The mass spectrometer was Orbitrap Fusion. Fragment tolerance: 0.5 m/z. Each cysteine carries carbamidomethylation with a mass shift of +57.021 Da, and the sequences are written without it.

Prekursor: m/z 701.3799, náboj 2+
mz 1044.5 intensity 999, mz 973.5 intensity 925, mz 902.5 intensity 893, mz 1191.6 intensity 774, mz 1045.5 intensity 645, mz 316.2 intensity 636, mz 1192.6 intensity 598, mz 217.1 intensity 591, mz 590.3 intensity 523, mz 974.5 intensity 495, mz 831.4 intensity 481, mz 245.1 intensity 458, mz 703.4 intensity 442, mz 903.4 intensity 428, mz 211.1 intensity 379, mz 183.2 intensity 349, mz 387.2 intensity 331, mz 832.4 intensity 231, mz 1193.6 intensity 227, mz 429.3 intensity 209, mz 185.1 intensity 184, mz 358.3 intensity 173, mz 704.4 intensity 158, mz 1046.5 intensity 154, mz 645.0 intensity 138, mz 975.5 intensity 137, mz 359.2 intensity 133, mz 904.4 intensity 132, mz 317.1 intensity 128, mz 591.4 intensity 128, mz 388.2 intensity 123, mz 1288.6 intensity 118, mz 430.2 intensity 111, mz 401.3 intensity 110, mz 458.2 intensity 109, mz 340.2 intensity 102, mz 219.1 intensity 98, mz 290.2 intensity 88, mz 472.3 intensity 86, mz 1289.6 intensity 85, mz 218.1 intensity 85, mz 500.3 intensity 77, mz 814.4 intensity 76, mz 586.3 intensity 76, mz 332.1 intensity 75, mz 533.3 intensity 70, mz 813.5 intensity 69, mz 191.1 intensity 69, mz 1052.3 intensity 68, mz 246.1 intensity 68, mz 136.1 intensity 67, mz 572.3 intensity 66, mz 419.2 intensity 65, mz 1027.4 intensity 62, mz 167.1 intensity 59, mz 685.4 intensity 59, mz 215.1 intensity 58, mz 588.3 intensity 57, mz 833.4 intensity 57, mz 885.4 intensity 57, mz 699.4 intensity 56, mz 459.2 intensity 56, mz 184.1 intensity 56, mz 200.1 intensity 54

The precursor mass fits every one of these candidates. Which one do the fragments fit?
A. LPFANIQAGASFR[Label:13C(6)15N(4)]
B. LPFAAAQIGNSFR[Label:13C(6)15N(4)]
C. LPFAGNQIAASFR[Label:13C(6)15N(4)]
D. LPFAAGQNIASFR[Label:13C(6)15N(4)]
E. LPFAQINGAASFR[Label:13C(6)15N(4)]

Select B (LPFAAAQIGNSFR[Label:13C(6)15N(4)]). Matches among the b and y ions: 12 for A, 18 for B, 13 for C, 15 for D and 11 for E.

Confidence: near certain
Peak annotations:
167.1: y1-H2O
183.2: a2
185.1: y1
211.1: b2
332.1: y2
340.2: b3-H2O
358.3: b3
401.3: a4
419.2: y3
429.3: b4
472.3: a5
500.3: b5
533.3: y4
572.3: y5-H2O
590.3: y5
591.4: y5 isotope
645.0: y12++
685.4: y6-H2O
699.4: b7
703.4: y6
704.4: y6 isotope
813.5: y7-H2O
814.4: y7-NH3
831.4: y7
832.4: y7 isotope
885.4: y8-NH3
902.5: y8
903.4: y8 isotope
973.5: y9
974.5: y9 isotope
1027.4: y10-NH3
1044.5: y10
1045.5: y10 isotope
1191.6: y11
1192.6: y11 isotope
1288.6: y12
1289.6: y12 isotope